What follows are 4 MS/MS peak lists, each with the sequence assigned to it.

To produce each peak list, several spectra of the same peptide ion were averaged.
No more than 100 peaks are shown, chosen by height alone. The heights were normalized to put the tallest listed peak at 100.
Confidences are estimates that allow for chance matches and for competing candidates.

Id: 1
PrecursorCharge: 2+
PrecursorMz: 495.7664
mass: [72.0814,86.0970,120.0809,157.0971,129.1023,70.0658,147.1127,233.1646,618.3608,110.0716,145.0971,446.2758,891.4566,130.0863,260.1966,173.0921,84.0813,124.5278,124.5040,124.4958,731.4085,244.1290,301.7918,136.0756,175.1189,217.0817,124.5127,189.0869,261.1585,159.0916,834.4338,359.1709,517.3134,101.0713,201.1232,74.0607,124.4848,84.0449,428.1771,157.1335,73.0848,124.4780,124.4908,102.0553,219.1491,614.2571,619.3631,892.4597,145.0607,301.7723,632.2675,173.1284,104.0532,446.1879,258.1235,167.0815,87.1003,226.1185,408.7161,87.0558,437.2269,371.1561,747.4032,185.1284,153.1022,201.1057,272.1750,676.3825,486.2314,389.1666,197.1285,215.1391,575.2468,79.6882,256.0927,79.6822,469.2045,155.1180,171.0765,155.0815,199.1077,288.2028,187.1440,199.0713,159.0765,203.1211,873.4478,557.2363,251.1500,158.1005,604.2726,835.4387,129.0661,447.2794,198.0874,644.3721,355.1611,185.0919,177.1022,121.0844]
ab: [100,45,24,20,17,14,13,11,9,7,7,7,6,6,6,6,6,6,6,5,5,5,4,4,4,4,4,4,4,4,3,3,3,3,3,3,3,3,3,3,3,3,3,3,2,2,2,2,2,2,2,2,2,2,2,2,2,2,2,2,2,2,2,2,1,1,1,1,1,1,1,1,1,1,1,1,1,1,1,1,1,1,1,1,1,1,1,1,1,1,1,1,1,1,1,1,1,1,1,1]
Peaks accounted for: 72.08: imm. V | 73.08: imm. V iso1 | 74.06: imm. T | 84.04: imm. E-H2O | 84.08: imm. K-NH3 | 86.10: imm. L/I | 87.10: imm. L/I iso1 | 102.06: imm. E | 129.10: a2 | 130.09: y1-NH3 | 145.06: internal-GS | 145.10: internal-TA-CO | 147.11: y1 | 155.08: internal-TA-H2O | 157.10: b2 | 158.10: b2 iso1 | 159.09: imm. W | 173.09: internal-TA | 189.09: internal-SE-CO | 199.07: internal-SE-H2O | 217.08: internal-SE | 226.12: b3-H2O | 244.13: b3 | 258.12: internal-AW | 260.20: y2 | 355.16: b4-H2O | 359.17: internal-TAW | 389.17: internal-SETA | 408.72: y7-H2O++ | 437.23: y8-H2O++ | 446.28: y3 | 447.28: y3 iso1 | 517.31: y4 | 618.36: y5 | 619.36: y5 iso1 | 747.40: y6 | 834.43: y7 | 835.44: y7 iso1 | 873.45: y8-H2O | 891.46: y8 | 892.46: y8 iso1
Putative peptide: VGSETAWIK
P(correct): 0.99
Calculated monoisotopic mass: 989.5182 Da
Order not shown by the fragments: none

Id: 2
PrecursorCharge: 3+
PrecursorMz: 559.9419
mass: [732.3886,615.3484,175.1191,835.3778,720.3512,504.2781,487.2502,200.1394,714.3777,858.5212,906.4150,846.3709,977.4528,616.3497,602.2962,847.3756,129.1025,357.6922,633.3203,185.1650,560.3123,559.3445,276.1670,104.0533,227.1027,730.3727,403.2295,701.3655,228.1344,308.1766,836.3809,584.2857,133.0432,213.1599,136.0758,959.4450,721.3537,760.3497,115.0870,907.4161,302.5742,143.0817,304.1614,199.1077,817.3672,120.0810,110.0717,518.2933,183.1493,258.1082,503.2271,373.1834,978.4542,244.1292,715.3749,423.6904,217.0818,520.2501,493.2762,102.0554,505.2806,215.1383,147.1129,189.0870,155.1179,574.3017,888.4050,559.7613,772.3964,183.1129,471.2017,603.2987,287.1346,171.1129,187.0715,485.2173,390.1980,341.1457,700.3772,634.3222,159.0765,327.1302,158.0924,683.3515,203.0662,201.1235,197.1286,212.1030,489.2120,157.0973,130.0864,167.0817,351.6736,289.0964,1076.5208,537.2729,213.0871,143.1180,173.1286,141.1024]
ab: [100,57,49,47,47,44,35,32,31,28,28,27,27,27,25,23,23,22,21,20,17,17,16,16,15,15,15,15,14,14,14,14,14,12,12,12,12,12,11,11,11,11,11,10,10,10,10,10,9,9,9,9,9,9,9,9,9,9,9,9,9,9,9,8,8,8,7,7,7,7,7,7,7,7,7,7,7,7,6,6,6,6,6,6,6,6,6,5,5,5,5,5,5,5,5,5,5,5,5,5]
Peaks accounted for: 102.06: imm. E | 115.09: internal-AA-CO | 129.10: a2 | 133.04: imm. C(cam) | 143.08: internal-AA | 143.12: internal-VA-CO | 157.10: b2 | 158.09: y1-NH3 | 159.08: internal-AD-CO | 171.11: internal-VA | 173.13: internal-TV-CO | 175.12: y1 | 183.11: internal-TV-H2O | 185.17: internal-LV-CO | 187.07: internal-AD | 189.09: internal-SE-CO | 197.13: internal-TL-H2O | 200.14: a3 | 201.12: internal-TV | 203.07: internal-DS | 213.16: internal-LV | 215.14: internal-TL | 217.08: internal-SE | 228.13: b3 | 244.13: y4-NH3++ | 258.11: internal-AAD | 287.13: y2-NH3 | 289.10: internal-GAC(+57.02) | 304.16: y2 | 351.67: y6-H2O++ | 403.23: y3 | 471.20: b5-H2O | 487.25: y4-NH3 | 489.21: b5 | 504.28: y4 | 505.28: y4 iso1 | 574.30: a6 | 584.29: b6-H2O | 602.30: b6 | 603.30: b6 iso1 | 633.32: y5 | 634.32: y5 iso1 | 683.35: b7-H2O | 701.37: b7 | 720.35: y6 | 721.35: y6 iso1 | 772.40: b8 | 817.37: y7-H2O | 835.38: y7 | 836.38: y7 iso1 | 888.41: y8-H2O | 906.42: y8 | 907.42: y8 iso1 | 959.45: y9-H2O | 977.45: y9 | 978.45: y9 iso1 | 1076.52: y10
Putative peptide: VGAC(+57.02)TLVAADSETVER
P(correct): 0.99
Calculated monoisotopic mass: 1676.8039 Da
Order not shown by the fragments: V1-G2, C4-T5

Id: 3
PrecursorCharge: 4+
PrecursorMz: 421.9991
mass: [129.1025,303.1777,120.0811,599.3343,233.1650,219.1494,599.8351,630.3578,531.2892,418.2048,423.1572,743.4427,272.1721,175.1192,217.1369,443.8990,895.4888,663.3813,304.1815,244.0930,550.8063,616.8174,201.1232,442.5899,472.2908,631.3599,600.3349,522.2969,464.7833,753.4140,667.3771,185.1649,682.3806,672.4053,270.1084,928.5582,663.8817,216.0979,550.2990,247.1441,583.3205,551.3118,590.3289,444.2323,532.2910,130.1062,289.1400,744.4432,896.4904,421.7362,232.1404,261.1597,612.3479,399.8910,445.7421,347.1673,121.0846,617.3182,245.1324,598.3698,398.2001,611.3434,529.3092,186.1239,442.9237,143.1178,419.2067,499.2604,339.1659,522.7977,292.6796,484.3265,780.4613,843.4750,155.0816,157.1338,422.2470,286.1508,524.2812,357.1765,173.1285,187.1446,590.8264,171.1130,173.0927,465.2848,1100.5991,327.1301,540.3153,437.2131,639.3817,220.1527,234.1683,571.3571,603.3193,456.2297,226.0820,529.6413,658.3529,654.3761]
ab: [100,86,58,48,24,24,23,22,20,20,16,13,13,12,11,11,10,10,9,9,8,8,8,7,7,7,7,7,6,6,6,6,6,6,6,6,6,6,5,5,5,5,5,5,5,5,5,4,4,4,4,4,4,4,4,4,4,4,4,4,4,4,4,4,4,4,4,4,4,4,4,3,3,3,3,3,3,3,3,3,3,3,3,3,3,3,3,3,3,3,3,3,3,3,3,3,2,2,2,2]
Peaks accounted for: 120.08: imm. F | 121.08: imm. F iso1 | 155.08: internal-PG | 175.12: y1 | 186.12: internal-GK | 216.10: internal-N(+0.98)Q-CO | 219.15: a2 | 220.15: a2 iso1 | 233.17: internal-FI-CO | 234.17: internal-FI-CO iso1 | 244.09: internal-N(+0.98)Q | 247.14: b2 | 261.16: internal-FI | 270.11: internal-PGN(+0.98) | 286.15: y2-NH3 | 303.18: y2 | 304.18: y2 iso1 | 327.13: internal-PGN(+0.98)G | 357.18: internal-IN(+0.98)Q | 398.20: internal-KPGN(+0.98) | 399.89: y11+++ | 418.20: y3 | 419.21: y3 iso1 | 442.59: y12+++ | 442.92: y12+++ iso1 | 464.78: y8++ | 465.28: y8++ iso1 | 522.30: y9++ | 522.80: y9++ iso1 | 529.31: y14+++ | 529.64: y14+++ iso1 | 531.29: y4 | 532.29: y4 iso1 | 550.81: y10++ | 551.31: y10++ iso1 | 599.33: y11++ | 599.84: y11++ iso1 | 600.33: y11++ iso2 | 630.36: y5 | 631.36: y5 iso1 | 663.38: y12++ | 663.88: y12++ iso1 | 743.44: y6 | 744.44: y6 iso1 | 928.56: y8 | 1100.60: y10
Putative peptide: VFIKPGN(+0.98)GKIVIN(+0.98)QR
P(correct): 0.99
Calculated monoisotopic mass: 1683.9672 Da
Order not shown by the fragments: G8-K9

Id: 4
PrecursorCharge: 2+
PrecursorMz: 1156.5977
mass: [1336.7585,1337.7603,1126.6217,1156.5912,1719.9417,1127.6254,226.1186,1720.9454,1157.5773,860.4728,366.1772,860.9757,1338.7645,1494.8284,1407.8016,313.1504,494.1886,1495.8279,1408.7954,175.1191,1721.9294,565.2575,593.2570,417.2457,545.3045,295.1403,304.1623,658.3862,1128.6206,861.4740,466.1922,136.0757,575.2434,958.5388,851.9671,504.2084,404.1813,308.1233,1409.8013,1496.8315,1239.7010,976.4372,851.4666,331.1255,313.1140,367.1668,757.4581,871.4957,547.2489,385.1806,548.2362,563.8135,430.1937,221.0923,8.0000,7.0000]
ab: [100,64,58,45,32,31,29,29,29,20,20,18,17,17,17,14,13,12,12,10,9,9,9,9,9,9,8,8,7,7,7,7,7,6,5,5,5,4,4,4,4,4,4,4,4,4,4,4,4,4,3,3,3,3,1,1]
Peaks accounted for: 136.08: imm. Y | 175.12: y1 | 221.09: internal-GY | 226.12: internal-PQ | 295.14: internal-PQS-H2O | 304.16: y2 | 308.12: internal-SGY | 313.15: internal-PQS | 331.13: internal-DASG | 417.25: y3 | 430.19: b5 | 545.30: y4 | 565.26: a6 | 575.24: b6-H2O | 593.26: b6 | 658.39: y5 | 757.46: y6 | 851.47: y16-H2O++ | 851.97: y16-NH3++ | 860.47: y16++ | 860.98: y16++ iso1 | 861.47: y16++ iso2 | 871.50: y7 | 958.54: y8 | 976.44: b10 | 1126.62: y10 | 1127.63: y10 iso1 | 1128.62: y10 iso2 | 1156.59: precursor++ | 1239.70: y11 | 1336.76: y12 | 1337.76: y12 iso1 | 1338.76: y12 iso2 | 1407.80: y13 | 1408.80: y13 iso1 | 1409.80: y13 iso2 | 1494.83: y14 | 1495.83: y14 iso1 | 1496.83: y14 iso2 | 1719.94: y16 | 1720.95: y16 iso1 | 1721.93: y16 iso2
Putative peptide: VDASGYPQSAPLPASNVLQIER
P(correct): 0.99
Calculated monoisotopic mass: 2311.1808 Da
Order not shown by the fragments: V1-G5, P7-Q8, P13-A14

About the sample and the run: The sample analysed here came from Escherichia coli. The fragmentation method was HCD.